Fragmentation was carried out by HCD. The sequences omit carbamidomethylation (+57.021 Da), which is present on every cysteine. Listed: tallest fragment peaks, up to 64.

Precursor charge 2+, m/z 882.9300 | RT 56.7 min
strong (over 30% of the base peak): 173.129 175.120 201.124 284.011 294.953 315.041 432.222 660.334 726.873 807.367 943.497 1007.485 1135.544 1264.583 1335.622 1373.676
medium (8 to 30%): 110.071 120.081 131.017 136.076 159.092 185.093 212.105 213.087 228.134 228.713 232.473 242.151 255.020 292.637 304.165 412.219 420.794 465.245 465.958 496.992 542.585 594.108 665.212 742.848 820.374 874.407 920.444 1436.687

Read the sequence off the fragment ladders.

The precursor m/z of 882.9300 at charge 2+ translates to a neutral mass of 1763.845 Da.

y series, reading in from the C-terminus, initial value water plus a proton (19.018):
y1 175.120: +156.102 = R
y2 304.165: +129.045 = E
y3 432.222: +128.057 = Q
y5 660.334: +228.112 = tentatively D + L/I, or E + V, or M + P, order unknown
y6 807.367: +147.033 = M(+15.99)
y7 920.444: +113.077 = L/I
y8 1007.485: +87.041 = S
y9 1135.544: +128.059 = Q
y10 1264.583: +129.039 = E
y11 1335.622: +71.039 = A
y12 1436.687: +101.065 = T
Going from the last y ion to the whole peptide (MH+): 328.17 = an open gap

These singly charged ions give only part of the sequence: <gap 328.17>TAEQSLM[+15.9949]<gap 228.112>QER. L is written for L/I.

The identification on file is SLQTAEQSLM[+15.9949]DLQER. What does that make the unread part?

328.17 = SLQ (calculated 328.175)
228.112 = DL (calculated 228.111)
Whole peptide: calculated 1763.836 Da, measured 1763.845.

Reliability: 0.99
Peak assignments:
175.12 → y1 +R
304.17 → y2 +E
432.22 → y3 +Q
660.33 → y5 +DL
807.37 → y6 +M[+15.9949]
920.44 → y7 +L
1007.49 → y8 +S
1135.54 → y9 +Q
1264.58 → y10 +E
1335.62 → y11 +A
1436.69 → y12 +T
201.12 → b2 +SL
412.22 → b4-H2O
173.13 → a2
874.41 → prec-NH3^2
242.15 → LQ internal